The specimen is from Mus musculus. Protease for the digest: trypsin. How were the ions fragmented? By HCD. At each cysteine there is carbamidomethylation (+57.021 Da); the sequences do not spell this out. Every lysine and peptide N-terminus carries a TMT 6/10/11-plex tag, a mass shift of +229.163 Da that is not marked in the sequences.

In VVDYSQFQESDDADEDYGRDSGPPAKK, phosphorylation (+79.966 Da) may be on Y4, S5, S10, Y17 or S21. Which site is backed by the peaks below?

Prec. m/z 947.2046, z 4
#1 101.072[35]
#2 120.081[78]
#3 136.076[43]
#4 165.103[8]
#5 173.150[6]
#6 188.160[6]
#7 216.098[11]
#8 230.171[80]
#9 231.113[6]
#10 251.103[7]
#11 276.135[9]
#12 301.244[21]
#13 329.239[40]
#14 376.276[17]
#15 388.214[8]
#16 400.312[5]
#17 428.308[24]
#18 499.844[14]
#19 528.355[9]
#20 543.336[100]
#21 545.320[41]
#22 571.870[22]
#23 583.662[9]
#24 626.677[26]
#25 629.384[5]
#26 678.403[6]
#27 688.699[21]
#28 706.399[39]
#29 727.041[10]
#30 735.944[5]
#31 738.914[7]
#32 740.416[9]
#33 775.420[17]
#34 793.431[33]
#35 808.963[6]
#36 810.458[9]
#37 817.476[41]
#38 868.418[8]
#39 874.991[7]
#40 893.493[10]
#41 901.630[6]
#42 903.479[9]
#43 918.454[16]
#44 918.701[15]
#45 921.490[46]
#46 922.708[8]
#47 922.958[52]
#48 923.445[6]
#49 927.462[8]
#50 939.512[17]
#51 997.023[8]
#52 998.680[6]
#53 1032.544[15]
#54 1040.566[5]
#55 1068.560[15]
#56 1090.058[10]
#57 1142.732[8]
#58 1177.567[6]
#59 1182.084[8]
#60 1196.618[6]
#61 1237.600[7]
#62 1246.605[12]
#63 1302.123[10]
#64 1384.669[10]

A modification at S10 accounts for b5 at 793.431, b6 at 921.490 and b7 at 1068.560, whereas one at S5 does not. The modification must be on S10, not on Y4, to fit b4 at 706.399, b5 at 793.431 and b6 at 921.490. The evidence from y11+++ at 545.320, y13+++ at 626.677 and y11++ at 817.476 fits S10 and not Y17. S10 is the site: VVDYSQFQES[Phospho]DDADEDYGRDSGPPAKK.

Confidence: 0.99
Fragment assignments:
| m/z | ion |
|---|---|
| 101.07 | imm(Q) |
| 120.08 | imm(F) |
| 136.08 | imm(Y) |
| 216.10 | int(SQ) |
| 230.17 | cleaved tag |
| 251.10 | int(YS) |
| 276.14 | int(QF) |
| 301.24 | a1 |
| 329.24 | b1 |
| 376.28 | y1 |
| 400.31 | a2 |
| 428.31 | b2 |
| 499.84 | y5++ |
| 528.36 | y6++ |
| 543.34 | b3 |
| 545.32 | y11+++ |
| 571.87 | y7++ |
| 583.66 | y12+++ |
| 626.68 | y13+++ |
| 629.38 | y8++ |
| 678.40 | a4 |
| 688.70 | y15+++ |
| 706.40 | b4 |
| 727.04 | y16+++ |
| 735.94 | y10++ |
| 775.42 | b5-H2O |
| 793.43 | b5 |
| 808.96 | y11-NH3++ |
| 817.48 | y11++ |
| 874.99 | y12++ |
| 893.49 | a6 |
| 901.63 | y4 |
| 903.48 | b6-H2O |
| 921.49 | b6 |
| 922.71 | prec-H3PO4++++ |
| 939.51 | y13++ |
| 997.02 | y14++ |
| 998.68 | y5 |
| 1032.54 | y15++ |
| 1040.57 | a7 |
| 1068.56 | b7 |
| 1090.06 | y16++ |
| 1142.73 | y7 |
| 1182.08 | y18-H3PO4++ |
| 1196.62 | b8 |
| 1246.61 | y19-H3PO4++ |